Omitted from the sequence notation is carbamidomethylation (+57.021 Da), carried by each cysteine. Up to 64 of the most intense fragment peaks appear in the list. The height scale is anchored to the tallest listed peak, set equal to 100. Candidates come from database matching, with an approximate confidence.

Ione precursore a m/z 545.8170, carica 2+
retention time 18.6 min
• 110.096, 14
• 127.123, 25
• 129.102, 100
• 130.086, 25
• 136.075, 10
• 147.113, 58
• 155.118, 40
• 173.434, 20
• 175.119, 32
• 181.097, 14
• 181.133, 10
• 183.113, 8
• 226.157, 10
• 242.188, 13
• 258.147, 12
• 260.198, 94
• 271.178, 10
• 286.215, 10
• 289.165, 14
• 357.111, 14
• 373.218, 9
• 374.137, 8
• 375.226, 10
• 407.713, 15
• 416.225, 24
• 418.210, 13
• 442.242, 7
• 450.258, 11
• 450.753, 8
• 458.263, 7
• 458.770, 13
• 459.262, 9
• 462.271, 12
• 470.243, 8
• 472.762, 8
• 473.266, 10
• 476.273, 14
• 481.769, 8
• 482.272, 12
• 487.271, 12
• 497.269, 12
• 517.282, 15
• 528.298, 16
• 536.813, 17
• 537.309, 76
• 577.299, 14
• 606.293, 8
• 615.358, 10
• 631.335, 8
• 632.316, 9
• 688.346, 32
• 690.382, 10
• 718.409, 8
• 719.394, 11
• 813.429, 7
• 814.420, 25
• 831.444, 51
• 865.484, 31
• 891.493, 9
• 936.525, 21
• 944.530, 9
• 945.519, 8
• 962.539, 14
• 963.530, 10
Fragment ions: {"y1 +K": 147.113, "y2 +L": 260.198, "y3 +D": 375.226, "y4 +T": 476.273, "y6 +NK": 718.409, "y7 +F": 865.484, "y8 +A": 936.525, "b1 +(+26)-K": 155.118, "b2 +A": 226.157, "b3 +F": 373.218, "b4 +N": 487.271, "b5 +K": 615.358, "b7 +TD": 831.444, "b7^2+": 416.225, "b8 +L": 944.530, "b8^2+": 472.762, "y1-18": 129.102, "y1-17": 130.086, "y2-18": 242.188, "y4-18": 458.263, "b4-17": 470.243, "b7-18": 813.429, "b7-17": 814.420, "b7-17^2+": 407.713, "a1": 127.123, "precursor-18^2+": 536.813, "precursor-17^2+": 537.309, "b8^2+ M+1": 473.266}
Shortlist:
  (+26)-KAFNKTDLK, strong
Calculated monoisotopic mass: 1089.6182 Da
Mass error: +1.1 ppm
Bonds covered: 8 of 8
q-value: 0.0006
Source protein: Acetyl-CoA C-acetyltransferase (atoB, D5RE94)
Species: Fusobacterium nucleatum
Observed mass: 1089.619 Da
Residues whose order the peaks leave open: none

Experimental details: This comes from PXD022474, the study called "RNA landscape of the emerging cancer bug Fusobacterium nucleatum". Organism of origin: Fusobacterium nucleatum subsp. nucleatum ATCC 23726. Experimental condition: strain: ATCC 23726. Digestion was done with trypsin. Setup: Orbitrap Fusion, HCD.